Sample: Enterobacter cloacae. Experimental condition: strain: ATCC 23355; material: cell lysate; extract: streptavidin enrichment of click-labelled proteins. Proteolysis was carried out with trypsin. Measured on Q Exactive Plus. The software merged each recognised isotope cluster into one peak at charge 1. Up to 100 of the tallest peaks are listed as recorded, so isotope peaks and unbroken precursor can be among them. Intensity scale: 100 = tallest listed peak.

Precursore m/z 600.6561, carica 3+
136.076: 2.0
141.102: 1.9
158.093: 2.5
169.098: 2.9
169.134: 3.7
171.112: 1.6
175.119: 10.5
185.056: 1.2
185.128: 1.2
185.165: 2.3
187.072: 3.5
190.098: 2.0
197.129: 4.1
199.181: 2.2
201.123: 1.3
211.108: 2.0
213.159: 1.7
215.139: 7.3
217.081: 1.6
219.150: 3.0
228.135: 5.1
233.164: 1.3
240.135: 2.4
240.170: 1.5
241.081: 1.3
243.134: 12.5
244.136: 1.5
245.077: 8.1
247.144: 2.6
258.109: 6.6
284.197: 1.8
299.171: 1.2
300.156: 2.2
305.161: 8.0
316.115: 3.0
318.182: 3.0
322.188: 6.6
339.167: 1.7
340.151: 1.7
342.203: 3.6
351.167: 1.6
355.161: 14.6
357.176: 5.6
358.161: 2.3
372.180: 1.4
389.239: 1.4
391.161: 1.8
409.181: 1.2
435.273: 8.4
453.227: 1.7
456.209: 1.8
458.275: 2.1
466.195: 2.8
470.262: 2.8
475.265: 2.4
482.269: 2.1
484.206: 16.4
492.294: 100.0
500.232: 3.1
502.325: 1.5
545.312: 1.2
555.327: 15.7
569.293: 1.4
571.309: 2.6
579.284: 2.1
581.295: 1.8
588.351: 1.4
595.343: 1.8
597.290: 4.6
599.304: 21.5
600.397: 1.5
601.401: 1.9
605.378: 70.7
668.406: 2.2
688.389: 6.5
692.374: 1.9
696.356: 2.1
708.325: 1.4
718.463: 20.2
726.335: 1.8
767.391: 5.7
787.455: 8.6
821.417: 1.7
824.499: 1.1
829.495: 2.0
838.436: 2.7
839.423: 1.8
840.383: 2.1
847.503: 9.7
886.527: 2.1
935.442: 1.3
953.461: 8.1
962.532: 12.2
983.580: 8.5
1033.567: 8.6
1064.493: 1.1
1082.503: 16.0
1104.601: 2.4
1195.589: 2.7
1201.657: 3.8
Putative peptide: LEVQEPAADELLGLFR
Confidence: secure
Alternatives: none found
Modified residues: none; Formula: C81H130N20O26; Monoisotopic mass: 1798.9465 Da; Error: -0.0 ppm; Order not shown by the fragments: L1-E2
Ions assigned:
175.119 y1+
322.188 y2+
435.273 y3+
492.294 y4+
605.378 y5+
718.463 y6+
847.503 y7+
962.532 y8+
1033.567 y9+
1104.601 y10+
1201.657 y11+
243.134 b2+
342.203 b3+
470.262 b4+
696.356 b6+
767.391 b7+
838.436 b8+
953.461 b9+
1082.503 b10+
1195.589 b11+
158.093 y1-NH3+
305.161 y2-NH3+
475.265 y4-NH3+
588.351 y5-NH3+
829.495 y7-H2O+
581.295 b5-H2O+
935.442 b9-H2O+
1064.493 b10-H2O+
215.139 a2+
141.102 int(PA-CO)
169.098 int(PA)
171.112 int(LG)
187.072 int(AD)
217.081 int(DE-CO)
228.135 int(VQ)
240.135 int(PAA)
245.077 int(DE)
258.109 int(QE)
284.197 int(LLG)
316.115 int(ADE)
318.182 int(GLF)
339.167 int(EVQ-H2O)
340.151 int(DEL-H2O)
355.161 int(QEP)
357.176 int(EVQ)
358.161 int(DEL)
484.206 int(PAADE)
597.290 int(PAADEL)
244.136 b2+ 13C